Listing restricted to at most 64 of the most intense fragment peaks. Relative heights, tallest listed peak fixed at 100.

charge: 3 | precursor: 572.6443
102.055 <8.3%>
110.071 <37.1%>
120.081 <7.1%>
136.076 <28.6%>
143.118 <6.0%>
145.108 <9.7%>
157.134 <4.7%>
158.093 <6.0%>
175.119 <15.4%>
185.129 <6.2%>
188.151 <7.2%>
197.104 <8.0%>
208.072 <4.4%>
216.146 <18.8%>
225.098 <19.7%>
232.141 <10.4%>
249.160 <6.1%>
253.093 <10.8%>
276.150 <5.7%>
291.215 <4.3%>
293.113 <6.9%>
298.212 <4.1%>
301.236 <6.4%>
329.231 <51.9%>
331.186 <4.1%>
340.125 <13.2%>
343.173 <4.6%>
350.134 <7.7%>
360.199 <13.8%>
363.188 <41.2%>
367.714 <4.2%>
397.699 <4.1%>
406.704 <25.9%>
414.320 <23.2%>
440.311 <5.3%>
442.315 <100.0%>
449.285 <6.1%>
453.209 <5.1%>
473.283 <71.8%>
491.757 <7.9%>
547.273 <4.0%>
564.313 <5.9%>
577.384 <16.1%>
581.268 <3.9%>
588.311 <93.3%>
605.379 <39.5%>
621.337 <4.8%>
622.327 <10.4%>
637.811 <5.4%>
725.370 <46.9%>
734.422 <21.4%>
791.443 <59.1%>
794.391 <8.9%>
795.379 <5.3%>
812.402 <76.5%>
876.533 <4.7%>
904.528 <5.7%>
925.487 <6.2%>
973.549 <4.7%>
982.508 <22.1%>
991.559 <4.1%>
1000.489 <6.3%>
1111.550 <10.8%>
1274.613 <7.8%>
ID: [iTRAQ4plex]-ALLYEGISHDLQGR
Confidence: 0.99
Also possible: n/a
Modified residues: an iTRAQ 4-plex tag on the N-terminus | Chemical formula: C73[13C]3H122N21[15N]O23 | Calculated monoisotopic mass: 1714.9124 Da | Mass error: -0.8 ppm | Source protein: Protein SPMIP1 (Spmip1, B9EJX3) | Order not fixed by the main ion series: none
Interpreted peaks: y1 at 175.119; y2 at 232.141; y3 at 360.199; y4 at 473.283; y5 at 588.311; y6 at 725.370; y6^2 at 363.188; y7 at 812.402; y7^2 at 406.704; y8 at 925.487; y9 at 982.508; y9^2 at 491.757; y10 at 1111.550; y11 at 1274.613; y11^2 at 637.811; b1 at 216.146; b2 at 329.231; b3 at 442.315; b4 at 605.379; b5 at 734.422; b6 at 791.443; b7 at 904.528; b8 at 991.559; b10^2 at 622.327; y1-NH3 at 158.093; y3-NH3 at 343.173; y7-H2O at 794.391; y7-NH3 at 795.379; y7-H2O^2 at 397.699; y10-H2O^2 at 547.273; b8-H2O at 973.549; a1 at 188.151; a2 at 301.236; a3 at 414.320; a4 at 577.384; a7 at 876.533; internal SH-CO at 197.104; internal SH at 225.098; internal HD at 253.093; internal YE at 293.113; internal SHD at 340.125; internal YEG at 350.134; internal ISHD at 453.209; Imm-E at 102.055; Imm-H at 110.071; Imm-Y at 136.076; intact tag at 145.108

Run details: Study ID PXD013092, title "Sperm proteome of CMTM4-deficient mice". The sample derives from Mus musculus. Recorded for this sample: material: sperm; itraq mix: Cmtm4 knockout and wild type. Digestion of the proteins employed trypsin. For these measurements the instrument was Q Exactive.